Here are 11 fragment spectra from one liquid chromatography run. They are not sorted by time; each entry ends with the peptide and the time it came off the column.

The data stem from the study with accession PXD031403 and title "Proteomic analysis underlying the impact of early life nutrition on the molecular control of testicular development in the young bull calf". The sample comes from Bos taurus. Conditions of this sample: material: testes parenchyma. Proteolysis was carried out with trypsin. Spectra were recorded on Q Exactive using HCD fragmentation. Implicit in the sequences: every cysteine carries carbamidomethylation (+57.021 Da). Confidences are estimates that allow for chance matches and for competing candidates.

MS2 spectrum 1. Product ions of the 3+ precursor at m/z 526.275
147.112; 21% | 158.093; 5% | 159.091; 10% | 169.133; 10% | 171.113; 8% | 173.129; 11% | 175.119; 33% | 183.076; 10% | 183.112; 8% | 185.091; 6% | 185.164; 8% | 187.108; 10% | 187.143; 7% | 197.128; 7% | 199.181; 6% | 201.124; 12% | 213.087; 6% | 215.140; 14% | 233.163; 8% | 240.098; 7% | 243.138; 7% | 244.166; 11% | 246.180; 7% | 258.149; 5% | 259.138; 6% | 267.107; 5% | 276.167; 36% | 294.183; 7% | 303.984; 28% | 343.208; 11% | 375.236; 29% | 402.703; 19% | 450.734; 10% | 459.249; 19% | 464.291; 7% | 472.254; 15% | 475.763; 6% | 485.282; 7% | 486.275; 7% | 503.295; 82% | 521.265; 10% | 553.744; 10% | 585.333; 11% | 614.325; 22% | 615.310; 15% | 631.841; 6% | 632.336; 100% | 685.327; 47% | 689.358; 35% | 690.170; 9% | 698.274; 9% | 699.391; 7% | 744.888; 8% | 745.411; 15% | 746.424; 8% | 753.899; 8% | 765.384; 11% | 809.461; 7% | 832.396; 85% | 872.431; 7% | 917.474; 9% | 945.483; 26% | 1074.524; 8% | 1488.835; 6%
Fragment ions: y1-NH3 at 158.093 | internal VT-CO at 173.129 | y1 at 175.119 | b2-NH3 at 183.076 | internal VT-H2O at 183.112 | internal VT at 201.124 | y2-NH3 at 259.138 | y2 at 276.167 | y3 at 375.236 | y4-H2O at 485.282 | y4 at 503.295 | y5-H2O at 614.325 | y5-NH3 at 615.310 | y10^2 at 631.841 | y5 at 632.336 | b6 at 685.327 | y11^2 at 689.358 | b7 at 832.396 | b8 at 945.483 | b9 at 1074.524
Candidate sequences: {"AQDRVDFLEQVTR": 0.99}
Retention time: 64.9 min

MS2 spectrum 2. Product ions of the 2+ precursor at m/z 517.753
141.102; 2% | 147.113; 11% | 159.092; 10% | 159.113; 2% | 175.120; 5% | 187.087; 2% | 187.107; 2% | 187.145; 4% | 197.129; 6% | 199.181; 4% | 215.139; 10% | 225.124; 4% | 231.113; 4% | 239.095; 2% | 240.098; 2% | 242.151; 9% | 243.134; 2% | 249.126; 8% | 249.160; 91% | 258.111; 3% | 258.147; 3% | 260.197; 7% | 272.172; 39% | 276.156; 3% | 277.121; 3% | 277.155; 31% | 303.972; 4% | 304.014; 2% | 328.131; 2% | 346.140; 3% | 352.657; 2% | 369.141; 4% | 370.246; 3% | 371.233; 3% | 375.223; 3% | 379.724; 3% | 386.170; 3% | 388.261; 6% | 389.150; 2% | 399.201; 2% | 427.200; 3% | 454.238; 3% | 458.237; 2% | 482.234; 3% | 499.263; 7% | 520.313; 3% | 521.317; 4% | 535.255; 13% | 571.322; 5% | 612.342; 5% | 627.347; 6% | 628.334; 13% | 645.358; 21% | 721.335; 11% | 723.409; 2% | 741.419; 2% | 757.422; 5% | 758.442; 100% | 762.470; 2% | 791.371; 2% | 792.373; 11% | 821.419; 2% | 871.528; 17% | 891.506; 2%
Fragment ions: y1 at 147.113 | imm(W) at 159.092 | a2 at 215.139 | b2-H2O at 225.124 | b2 at 243.134 | y2-H2O at 258.147 | y2 at 276.156 | y5-NH3^2 at 352.657 | y3 at 375.223 | y4 at 535.255 | y5 at 721.335 | y6 at 792.373
Candidate sequences: {"ELAWCVEK": 0.99}
Retention time: 54.9 min

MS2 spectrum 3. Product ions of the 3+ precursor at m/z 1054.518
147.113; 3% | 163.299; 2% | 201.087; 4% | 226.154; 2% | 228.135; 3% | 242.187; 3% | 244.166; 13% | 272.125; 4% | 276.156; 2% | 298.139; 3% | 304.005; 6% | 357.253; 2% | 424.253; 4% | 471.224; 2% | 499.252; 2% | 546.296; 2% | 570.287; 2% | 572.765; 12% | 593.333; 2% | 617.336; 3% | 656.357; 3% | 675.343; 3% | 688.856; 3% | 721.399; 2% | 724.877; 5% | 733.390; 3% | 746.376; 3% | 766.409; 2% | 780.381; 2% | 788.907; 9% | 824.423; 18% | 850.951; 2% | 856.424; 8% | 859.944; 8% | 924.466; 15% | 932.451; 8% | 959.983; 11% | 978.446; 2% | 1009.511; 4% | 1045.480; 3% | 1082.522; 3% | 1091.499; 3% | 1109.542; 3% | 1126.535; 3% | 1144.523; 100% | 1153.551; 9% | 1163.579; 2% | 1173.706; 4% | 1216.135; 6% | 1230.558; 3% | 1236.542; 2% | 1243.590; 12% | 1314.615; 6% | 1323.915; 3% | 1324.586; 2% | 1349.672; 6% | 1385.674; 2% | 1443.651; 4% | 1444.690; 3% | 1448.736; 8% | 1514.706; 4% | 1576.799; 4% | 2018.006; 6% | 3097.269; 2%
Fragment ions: b2 at 201.087 | internal VQ at 228.135 | b3 at 272.125 | internal PEA at 298.139 | internal PVVQ at 424.253 | y5 at 546.296 | y11^2 at 572.765 | internal PEAPVV at 593.333 | y6 at 617.336 | b13^2 at 675.343 | b14^2 at 724.877 | y7 at 746.376 | b15-NH3^2 at 780.381 | b15^2 at 788.907 | b16^2 at 824.423 | b8 at 856.424 | b17^2 at 859.944 | b18^2 at 924.466 | y9 at 932.451 | b19^2 at 959.983 | b20^2 at 1009.511 | b10 at 1082.522 | y11 at 1144.523 | b11 at 1153.551 | y12 at 1243.590 | y13 at 1314.615 | b13 at 1349.672 | y14 at 1443.651 | b14 at 1448.736 | y15 at 1514.706 | b15 at 1576.799 | b20 at 2018.006
Candidate sequences: {"AEAAEDLRPEAPVVQAAEAVPDGEEAGSVQR": 0.99}
Retention time: 70.1 min

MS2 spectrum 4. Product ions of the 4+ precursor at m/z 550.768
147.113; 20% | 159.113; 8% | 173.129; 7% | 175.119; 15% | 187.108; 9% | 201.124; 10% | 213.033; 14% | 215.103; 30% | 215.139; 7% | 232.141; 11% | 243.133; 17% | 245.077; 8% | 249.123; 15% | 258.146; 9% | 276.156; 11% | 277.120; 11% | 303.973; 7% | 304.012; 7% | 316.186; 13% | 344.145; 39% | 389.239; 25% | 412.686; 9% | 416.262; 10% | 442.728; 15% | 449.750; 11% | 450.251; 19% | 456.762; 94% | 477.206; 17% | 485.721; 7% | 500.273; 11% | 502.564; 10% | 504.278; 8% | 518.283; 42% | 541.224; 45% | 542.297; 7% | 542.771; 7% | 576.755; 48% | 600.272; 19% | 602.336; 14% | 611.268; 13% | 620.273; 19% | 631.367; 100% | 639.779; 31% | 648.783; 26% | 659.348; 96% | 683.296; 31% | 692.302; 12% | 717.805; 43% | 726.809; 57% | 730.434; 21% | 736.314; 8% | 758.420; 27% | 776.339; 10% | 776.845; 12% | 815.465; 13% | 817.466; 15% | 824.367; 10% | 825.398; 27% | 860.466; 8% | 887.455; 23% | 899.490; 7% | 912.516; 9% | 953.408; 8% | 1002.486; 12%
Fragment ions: y1 at 147.113 | internal SV-CO at 159.113 | internal SV at 187.108 | internal LE-CO at 215.139 | internal LE at 243.133 | y2-H2O at 258.146 | y2 at 276.156 | y5^2 at 316.186 | y3 at 389.239 | b8^2 at 412.686 | b9^2 at 477.206 | y4-H2O at 500.273 | y4 at 518.283 | b11^2 at 576.755 | b6 at 600.272 | b12-H2O^2 at 611.268 | b12^2 at 620.273 | y5 at 631.367 | b13-H2O^2 at 639.779 | b13^2 at 648.783 | b14-H2O^2 at 683.296 | b14^2 at 692.302 | b15-H2O^2 at 726.809 | y6 at 730.434 | b16-H2O^2 at 776.339 | b16-NH3^2 at 776.845 | y7 at 817.466 | b8 at 824.367 | b9 at 953.408
Candidate sequences: {"RAEAGDSHEQASGSSVLELEK": 0.99}
Further peaks fit a co-eluting peptide: VDEVGGEALGR [z=2] - y1 at 175.119 | b2 at 215.103 | y2 at 232.141 | b3 at 344.145 | y4 at 416.262 | y7 at 659.348 | y8 at 758.420 | y9 at 887.455 | y10 at 1002.486
Retention time: 38.3 min

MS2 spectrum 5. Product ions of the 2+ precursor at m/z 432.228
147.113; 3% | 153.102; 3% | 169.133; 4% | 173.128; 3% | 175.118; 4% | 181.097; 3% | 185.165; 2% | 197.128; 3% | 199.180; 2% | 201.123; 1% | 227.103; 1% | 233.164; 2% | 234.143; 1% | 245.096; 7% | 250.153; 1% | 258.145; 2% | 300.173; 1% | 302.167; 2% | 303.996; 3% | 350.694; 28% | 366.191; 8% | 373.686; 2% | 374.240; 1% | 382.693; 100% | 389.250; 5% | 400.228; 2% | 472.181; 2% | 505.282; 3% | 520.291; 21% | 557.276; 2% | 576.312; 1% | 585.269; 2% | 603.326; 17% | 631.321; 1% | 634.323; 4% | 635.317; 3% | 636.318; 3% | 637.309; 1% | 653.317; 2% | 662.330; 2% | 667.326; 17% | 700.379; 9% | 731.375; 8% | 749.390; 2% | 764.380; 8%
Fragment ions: a2 at 169.133 | y1 at 175.118 | b2 at 197.128 | internal PM(ox) at 245.096 | y6-CH4SO^2 at 350.694 | y6-H2O^2 at 373.686 | y6^2 at 382.693 | y3 at 389.250 | precursor-CH4SO^2 at 400.228 | y4 at 520.291 | y5-CH4SO at 603.326 | y5 at 667.326 | y6-CH4SO at 700.379 | y6 at 764.380
Candidate sequences: {"VPM(ox)MTLR": 0.98}
Further peaks fit a co-eluting peptide: MPEMNIK [z=2] - y1 at 147.113 | y3 at 374.240 | y4 at 505.282 | y5 at 634.323 | y6 at 731.375
Retention time: 42.0 min

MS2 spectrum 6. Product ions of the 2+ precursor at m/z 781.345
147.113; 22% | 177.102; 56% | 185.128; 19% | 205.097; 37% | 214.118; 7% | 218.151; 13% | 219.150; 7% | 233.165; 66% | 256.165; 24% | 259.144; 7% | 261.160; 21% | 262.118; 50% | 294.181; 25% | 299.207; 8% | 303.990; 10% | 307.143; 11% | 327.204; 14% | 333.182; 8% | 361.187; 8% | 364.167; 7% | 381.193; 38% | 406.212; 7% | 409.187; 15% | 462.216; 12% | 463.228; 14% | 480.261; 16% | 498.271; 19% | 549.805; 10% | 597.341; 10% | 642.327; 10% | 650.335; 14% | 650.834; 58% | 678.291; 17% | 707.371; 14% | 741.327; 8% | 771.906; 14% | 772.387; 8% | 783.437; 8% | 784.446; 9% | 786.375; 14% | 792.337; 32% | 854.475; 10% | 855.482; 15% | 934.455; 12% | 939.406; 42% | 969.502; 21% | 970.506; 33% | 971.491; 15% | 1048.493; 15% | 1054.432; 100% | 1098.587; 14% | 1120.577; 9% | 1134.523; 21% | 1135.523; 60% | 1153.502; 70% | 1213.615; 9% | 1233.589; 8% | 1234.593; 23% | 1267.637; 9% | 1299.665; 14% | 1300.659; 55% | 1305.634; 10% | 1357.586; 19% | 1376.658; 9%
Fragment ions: y1 at 147.113 | a2 at 177.102 | b2 at 205.097 | y2 at 218.151 | b3 at 262.118 | a4 at 381.193 | b4 at 409.187 | y4 at 462.216 | y6 at 678.291 | y7 at 792.337 | y8 at 939.406 | y9 at 1054.432 | y10 at 1153.502 | y12 at 1357.586
Candidate sequences: {"GFGFVDFNSEEDAK": 0.99}
Further peaks fit a co-eluting peptide: FISDKDASVVGFFK [z=2] - b2 at 261.160 | y2 at 294.181 | y4 at 498.271 | y5 at 597.341 | y7 at 783.437 | y8 at 854.475 | y9 at 969.502 | y12 at 1299.665
Retention time: 79.4 min

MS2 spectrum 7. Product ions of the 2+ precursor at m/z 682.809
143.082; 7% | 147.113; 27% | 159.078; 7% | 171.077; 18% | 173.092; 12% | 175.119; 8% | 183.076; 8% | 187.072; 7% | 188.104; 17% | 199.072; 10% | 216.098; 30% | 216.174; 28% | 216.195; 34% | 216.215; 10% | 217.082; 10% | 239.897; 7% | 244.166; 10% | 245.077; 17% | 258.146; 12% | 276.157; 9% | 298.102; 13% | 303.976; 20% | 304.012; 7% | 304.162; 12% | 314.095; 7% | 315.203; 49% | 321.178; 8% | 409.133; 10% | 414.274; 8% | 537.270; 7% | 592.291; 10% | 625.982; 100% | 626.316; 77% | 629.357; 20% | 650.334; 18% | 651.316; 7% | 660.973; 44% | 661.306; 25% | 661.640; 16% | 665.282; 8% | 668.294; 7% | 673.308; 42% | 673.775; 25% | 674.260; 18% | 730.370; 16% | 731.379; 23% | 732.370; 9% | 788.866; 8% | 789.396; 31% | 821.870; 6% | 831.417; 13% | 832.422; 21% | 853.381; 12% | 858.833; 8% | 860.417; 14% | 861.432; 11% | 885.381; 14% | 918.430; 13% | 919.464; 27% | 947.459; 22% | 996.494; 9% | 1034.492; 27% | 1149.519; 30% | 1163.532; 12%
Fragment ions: y1 at 147.113 | a2 at 188.104 | b2-NH3 at 199.072 | b2 at 216.098 | internal GSL at 258.146 | b3-NH3 at 314.095 | y3 at 315.203 | y7 at 629.357 | y8 at 789.396 | y10 at 947.459 | y11 at 1034.492 | y12 at 1149.519
Candidate sequences: {"NTDSSACGGSLPAK": 0.99}
Retention time: 21.7 min

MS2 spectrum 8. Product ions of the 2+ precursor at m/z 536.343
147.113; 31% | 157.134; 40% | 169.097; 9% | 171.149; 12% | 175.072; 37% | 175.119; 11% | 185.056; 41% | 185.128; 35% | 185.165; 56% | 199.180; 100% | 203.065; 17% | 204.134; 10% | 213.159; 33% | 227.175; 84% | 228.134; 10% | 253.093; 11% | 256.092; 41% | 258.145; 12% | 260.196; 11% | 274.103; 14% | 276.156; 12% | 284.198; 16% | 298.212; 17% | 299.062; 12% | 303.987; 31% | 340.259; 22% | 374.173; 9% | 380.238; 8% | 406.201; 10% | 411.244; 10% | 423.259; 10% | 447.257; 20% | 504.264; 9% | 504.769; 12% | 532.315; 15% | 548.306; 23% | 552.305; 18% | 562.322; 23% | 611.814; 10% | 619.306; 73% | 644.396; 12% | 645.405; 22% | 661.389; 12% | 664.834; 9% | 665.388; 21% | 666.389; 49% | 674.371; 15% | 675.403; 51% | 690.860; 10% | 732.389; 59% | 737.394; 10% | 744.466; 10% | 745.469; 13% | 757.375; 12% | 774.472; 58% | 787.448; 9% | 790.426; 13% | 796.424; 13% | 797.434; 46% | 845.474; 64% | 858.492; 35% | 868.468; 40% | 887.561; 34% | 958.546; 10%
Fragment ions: y1 at 147.113 | a2 at 157.134 | b2 at 185.128 | b3 at 298.212 | y5 at 562.322 | y6 at 675.403 | y7 at 774.472 | y8 at 887.561
Candidate sequences: {"ALIVLTNVTK": 0.99}
Further peaks fit a co-eluting peptide: DSAMLEYLK [z=2] - b2 at 203.065 | y2 at 260.196 | b3 at 274.103 | y3 at 423.259 | y4 at 552.305 | y5 at 665.388 | y6 at 796.424
Retention time: 69.6 min

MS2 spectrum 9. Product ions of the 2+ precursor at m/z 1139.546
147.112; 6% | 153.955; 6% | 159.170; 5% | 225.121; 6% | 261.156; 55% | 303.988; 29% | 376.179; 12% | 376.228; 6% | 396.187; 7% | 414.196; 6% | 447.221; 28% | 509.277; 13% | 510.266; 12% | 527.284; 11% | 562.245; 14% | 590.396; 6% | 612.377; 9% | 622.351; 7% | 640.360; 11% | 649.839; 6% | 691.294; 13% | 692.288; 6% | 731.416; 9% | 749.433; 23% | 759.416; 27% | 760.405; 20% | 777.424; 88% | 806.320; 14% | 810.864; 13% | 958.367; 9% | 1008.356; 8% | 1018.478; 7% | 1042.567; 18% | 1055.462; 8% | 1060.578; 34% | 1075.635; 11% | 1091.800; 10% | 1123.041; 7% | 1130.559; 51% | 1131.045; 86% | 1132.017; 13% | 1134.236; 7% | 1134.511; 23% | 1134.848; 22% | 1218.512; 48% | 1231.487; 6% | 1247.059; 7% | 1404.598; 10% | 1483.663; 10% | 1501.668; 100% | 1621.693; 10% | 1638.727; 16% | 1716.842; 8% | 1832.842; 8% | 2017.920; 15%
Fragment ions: y1 at 147.112 | b2-H2O at 225.121 | y2 at 261.156 | y3 at 376.179 | b4-H2O at 396.187 | b4 at 414.196 | y4 at 447.221 | b5-H2O at 509.277 | b5-NH3 at 510.266 | b5 at 527.284 | y5 at 562.245 | b6-H2O at 622.351 | b6 at 640.360 | y6 at 691.294 | a7 at 749.433 | b7-H2O at 759.416 | b7-NH3 at 760.405 | b7 at 777.424 | y7 at 806.320 | y15-H2O^2 at 810.864 | y9 at 1008.356 | y19^2 at 1018.478 | b10-H2O at 1042.567 | b10 at 1060.578 | precursor-H2O^2 at 1130.559 | precursor-NH3^2 at 1131.045 | y11 at 1218.512 | y13 at 1404.598 | y14-H2O at 1483.663 | y14 at 1501.668 | y15-NH3 at 1621.693 | y15 at 1638.727 | b16 at 1716.842 | b19 at 2017.920
Candidate sequences: {"EIGNLLHPSVPISDDEDADNK": 0.99}
Retention time: 70.7 min

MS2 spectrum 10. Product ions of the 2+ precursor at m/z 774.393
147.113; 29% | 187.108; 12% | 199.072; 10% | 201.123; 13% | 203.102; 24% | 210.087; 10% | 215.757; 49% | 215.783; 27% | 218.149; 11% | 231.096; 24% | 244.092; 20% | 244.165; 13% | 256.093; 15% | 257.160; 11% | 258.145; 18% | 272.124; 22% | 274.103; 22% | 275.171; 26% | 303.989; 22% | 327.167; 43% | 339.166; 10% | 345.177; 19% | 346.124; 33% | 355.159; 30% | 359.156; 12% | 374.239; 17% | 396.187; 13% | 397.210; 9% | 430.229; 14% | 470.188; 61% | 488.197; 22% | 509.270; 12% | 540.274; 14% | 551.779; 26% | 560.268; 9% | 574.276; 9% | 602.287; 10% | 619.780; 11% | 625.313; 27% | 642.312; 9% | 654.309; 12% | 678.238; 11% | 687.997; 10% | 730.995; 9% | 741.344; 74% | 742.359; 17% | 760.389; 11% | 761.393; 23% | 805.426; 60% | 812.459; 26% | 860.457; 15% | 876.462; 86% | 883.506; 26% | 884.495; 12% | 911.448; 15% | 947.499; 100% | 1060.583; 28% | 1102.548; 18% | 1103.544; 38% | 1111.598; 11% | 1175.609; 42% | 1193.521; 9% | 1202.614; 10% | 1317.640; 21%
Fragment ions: y1 at 147.113 | b2-H2O at 199.072 | b3-H2O at 256.093 | y2-H2O at 257.160 | y2-NH3 at 258.145 | internal GVD at 272.124 | b3 at 274.103 | y2 at 275.171 | b4-H2O at 355.159 | internal SGVD at 359.156 | y3 at 374.239 | b5-H2O at 470.188 | b5 at 488.197 | b7-H2O at 654.309 | y7 at 805.426 | y8-CH4SO at 812.459 | y8 at 876.462 | y9-CH4SO at 883.506 | y9 at 947.499 | y10 at 1060.583 | y11 at 1175.609
Candidate sequences: {"ESGVDIAAGNM(ox)LVQK": 0.99}
Further peaks fit a co-eluting peptide: TEDVDQVTVYSYK [z=2] - b2 at 231.096 | b3 at 346.124 | y3 at 397.210 | y4 at 560.268 | y6 at 760.389 | y9 at 1102.548
Retention time: 51.6 min

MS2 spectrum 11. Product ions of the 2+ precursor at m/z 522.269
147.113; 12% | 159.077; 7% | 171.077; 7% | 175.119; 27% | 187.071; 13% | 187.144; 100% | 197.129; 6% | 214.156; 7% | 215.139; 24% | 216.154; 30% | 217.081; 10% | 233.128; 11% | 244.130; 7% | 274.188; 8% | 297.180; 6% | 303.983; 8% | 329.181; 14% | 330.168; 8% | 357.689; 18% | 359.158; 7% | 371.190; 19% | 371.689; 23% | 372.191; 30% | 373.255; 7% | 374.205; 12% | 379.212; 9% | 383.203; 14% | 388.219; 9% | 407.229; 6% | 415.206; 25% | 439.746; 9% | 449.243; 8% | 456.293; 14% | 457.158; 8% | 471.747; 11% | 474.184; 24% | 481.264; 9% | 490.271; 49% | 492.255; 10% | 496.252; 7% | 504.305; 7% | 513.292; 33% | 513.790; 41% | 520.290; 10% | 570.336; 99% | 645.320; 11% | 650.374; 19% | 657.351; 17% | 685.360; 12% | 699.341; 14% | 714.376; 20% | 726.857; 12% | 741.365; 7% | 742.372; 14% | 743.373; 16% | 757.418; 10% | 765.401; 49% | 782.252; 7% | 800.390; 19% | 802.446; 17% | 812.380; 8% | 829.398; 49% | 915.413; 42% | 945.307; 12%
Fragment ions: y1 at 175.119 | a2 at 187.144 | b2-H2O at 197.129 | b2 at 215.139 | y2 at 274.188 | y5-CH4SO^2 at 297.180 | y5^2 at 329.181 | b3 at 330.168 | y6^2 at 357.689 | y3 at 373.255 | y7-CH4SO^2 at 383.203 | y7^2 at 415.206 | y8-CH4SO^2 at 439.746 | y4-CH4SO at 456.293 | y8^2 at 471.747 | precursor-CH4SO^2 at 490.271 | y4 at 520.290 | y6-CH4SO at 650.374 | y5 at 657.351 | y6 at 714.376 | y7-CH4SO at 765.401 | y7-NH3 at 812.380 | y7 at 829.398
Candidate sequences: {"TLDGHM(ox)VVR": 0.99}
Retention time: 22.6 min